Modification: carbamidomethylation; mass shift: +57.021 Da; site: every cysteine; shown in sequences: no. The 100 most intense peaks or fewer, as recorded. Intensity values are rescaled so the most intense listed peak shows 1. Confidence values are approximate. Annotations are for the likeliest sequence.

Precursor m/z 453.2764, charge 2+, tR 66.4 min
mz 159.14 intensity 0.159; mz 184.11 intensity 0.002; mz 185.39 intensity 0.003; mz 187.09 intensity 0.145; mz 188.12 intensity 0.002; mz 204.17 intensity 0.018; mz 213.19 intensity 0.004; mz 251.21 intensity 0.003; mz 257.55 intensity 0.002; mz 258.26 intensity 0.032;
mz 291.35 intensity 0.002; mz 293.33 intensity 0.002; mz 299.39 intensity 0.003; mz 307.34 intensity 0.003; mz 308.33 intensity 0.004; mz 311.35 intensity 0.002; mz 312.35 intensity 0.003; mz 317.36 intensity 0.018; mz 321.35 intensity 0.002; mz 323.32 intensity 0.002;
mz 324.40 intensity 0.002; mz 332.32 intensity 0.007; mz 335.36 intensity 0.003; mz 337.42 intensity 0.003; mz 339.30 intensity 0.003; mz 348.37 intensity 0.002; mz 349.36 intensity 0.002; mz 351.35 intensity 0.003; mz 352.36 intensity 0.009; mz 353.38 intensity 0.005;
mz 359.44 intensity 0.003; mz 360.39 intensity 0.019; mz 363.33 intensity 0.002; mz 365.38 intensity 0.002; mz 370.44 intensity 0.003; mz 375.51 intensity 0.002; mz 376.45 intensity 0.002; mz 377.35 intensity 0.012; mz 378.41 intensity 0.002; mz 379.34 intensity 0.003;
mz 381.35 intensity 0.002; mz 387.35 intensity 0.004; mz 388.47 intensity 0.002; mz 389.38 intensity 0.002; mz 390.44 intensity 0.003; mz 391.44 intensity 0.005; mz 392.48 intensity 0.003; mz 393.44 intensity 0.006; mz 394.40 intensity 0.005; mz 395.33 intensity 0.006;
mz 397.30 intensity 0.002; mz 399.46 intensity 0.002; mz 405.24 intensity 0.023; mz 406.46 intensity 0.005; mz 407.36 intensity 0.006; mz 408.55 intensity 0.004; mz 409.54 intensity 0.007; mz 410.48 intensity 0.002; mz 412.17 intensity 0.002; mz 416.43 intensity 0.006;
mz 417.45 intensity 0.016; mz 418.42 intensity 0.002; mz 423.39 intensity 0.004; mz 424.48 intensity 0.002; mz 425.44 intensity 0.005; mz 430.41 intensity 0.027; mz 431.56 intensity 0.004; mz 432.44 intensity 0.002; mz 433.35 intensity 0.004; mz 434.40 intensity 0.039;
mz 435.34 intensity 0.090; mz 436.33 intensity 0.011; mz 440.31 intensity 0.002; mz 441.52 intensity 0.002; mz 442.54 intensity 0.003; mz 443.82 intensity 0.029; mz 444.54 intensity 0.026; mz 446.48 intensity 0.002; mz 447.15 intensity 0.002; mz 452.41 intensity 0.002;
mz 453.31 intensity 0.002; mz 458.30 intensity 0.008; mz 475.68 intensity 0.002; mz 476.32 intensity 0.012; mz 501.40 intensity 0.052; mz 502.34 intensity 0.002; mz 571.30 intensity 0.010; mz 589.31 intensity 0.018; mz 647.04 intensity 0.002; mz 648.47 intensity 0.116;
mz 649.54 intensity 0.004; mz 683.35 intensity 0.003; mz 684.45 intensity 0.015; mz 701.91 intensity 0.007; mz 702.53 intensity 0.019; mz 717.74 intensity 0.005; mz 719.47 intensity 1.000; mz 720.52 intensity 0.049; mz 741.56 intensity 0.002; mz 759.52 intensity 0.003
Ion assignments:
a2+ 159.14
b2+ 187.09
b3+ 258.26
b4+ 405.24
y4+ 430.41
y4+ M+1 431.56
p-H2O++ 444.54
y5+ 501.40
y5+ M+1 502.34
y6+ 648.47
y6+ M+1 649.54
y7+ 719.47
y7+ M+1 720.52
Assignment: SVAFAIIGK
Confidence: 99%
Calculated mass: 904.5382 Da; Error: +0.0 ppm; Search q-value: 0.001; From protein: Probable M18 family aminopeptidase 1 (apeA, P0C925); Residues: 74-82; Precursor neutral mass: 904.538 Da; Order not fixed by the main ion series: S1-V2, I6-K9

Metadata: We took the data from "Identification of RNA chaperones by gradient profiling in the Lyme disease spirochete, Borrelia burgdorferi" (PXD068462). Taxonomy: Borreliella burgdorferi. Recorded for this sample: run type: fraction series; strain: B31-5A4; material: cell lysate; medium: BSK-II medium; extract: glycerol gradient 10-40% fraction; fraction: fraction 7. The enzyme used for digestion was trypsin. MS2 spectra: CID, acquired on LTQ Orbitrap Velos. Fragments were measured at unit resolution, so match them within 0.5 m/z.